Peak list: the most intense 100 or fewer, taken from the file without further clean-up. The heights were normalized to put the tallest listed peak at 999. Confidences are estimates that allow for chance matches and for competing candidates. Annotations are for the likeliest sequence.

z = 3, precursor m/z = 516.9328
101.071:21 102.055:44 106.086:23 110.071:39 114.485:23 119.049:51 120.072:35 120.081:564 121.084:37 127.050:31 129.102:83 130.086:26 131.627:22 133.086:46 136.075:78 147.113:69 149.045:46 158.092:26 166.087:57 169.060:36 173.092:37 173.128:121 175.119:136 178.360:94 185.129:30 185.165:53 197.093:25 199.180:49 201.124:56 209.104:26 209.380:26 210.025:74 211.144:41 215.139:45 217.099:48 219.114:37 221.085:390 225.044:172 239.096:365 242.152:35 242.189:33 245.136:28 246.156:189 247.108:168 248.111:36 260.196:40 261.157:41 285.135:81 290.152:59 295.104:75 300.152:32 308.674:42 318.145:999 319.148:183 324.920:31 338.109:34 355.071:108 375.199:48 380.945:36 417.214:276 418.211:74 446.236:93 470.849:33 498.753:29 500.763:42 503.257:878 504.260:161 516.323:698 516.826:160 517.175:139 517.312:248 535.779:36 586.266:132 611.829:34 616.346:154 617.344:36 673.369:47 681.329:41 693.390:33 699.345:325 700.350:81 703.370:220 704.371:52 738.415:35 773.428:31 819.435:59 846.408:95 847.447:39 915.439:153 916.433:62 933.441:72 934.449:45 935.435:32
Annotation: 175.119 y1, 246.156 y2, 375.199 y3, 446.236 y4, 503.257 y5, 616.346 y6, 308.674 y6(2+), 703.370 y7, 285.135 b2, 586.266 b5, 699.345 b6, 846.408 b7, 933.441 b8, 158.092 y1-NH3, 417.214 y8-NH3(2+), 681.329 b6-H2O, 915.439 b8-H2O, 173.092 internal-AT, 173.128 internal-SL-CO, 201.124 internal-SL, 209.104 internal-HA, 242.152 internal-LGA, 102.055 Imm-E, 110.071 Imm-H, 120.081 Imm-F, 121.084 Imm-F+i, 504.260 y5+i, 617.344 y6+i, 700.350 b6+i, 704.371 y7+i, 934.449 b8+i
Interpretation: FHATELFSLGAEAR, almost certain
Modifications: none
Elemental formula: C70H105N19O21
Calculated monoisotopic mass: 1547.7732 Da
Error: +2.1 ppm
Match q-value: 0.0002
Protein's organism: Vibrio cholerae
Stretches of unproven order: F1-H2, A3-E5

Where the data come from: Organism(s): Vibrio cholerae O1 biovar El Tor str. N16961. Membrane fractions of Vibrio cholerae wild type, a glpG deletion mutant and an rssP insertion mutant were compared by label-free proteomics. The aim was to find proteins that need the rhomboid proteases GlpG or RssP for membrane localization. Sample conditions: strain: N16961; material: membrane fraction; fraction: gel band 10. Digestion of the proteins employed trypsin. MS used: Orbitrap Fusion Lumos.